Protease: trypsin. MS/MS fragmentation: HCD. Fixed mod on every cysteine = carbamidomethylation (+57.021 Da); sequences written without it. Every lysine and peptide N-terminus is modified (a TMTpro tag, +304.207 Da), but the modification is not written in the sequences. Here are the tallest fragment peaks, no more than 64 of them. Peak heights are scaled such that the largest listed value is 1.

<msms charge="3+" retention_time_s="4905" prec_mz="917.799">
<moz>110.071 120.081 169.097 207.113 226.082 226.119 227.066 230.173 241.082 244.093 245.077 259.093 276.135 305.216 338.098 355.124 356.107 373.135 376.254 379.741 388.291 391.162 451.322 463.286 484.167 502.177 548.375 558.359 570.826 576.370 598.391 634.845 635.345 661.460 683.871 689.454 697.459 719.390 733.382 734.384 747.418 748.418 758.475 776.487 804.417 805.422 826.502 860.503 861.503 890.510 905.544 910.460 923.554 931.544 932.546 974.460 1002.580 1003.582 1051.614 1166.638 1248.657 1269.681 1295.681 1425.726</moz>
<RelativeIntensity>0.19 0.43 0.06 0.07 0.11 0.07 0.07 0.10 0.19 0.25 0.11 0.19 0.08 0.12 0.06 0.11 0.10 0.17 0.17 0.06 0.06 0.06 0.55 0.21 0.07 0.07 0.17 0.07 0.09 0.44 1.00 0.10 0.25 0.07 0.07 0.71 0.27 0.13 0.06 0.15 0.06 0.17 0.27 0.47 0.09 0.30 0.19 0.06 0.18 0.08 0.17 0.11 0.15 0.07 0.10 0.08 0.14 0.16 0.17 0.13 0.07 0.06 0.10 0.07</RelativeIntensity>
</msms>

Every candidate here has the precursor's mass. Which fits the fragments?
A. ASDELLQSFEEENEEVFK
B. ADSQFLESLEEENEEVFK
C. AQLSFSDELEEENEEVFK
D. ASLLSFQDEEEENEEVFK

Option D.

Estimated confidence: confident, 99%
Peak identities: 120.081 [immonium F], 227.066 [internal-DE-H2O], 241.082 [internal-EE-H2O], 244.093 [internal-QD], 245.077 [internal-DE], 259.093 [internal-EE], 276.135 [internal-FQ], 305.216 [intact tag], 355.124 [internal-QDE-H2O], 373.135 [internal-QDE], 376.254 [b1], 391.162 [internal-FQD], 451.322 [y1], 463.286 [b2], 502.177 [internal-QDEE], 548.375 [a3], 558.359 [b3-H2O], 576.370 [b3], 598.391 [y2], 661.460 [a4], 689.454 [b4], 697.459 [y3], 758.475 [b5-H2O], 776.487 [b5], 826.502 [y4], 905.544 [b6-H2O], 923.554 [b6], 1051.614 [b7], 1166.638 [b8], 1295.681 [b9]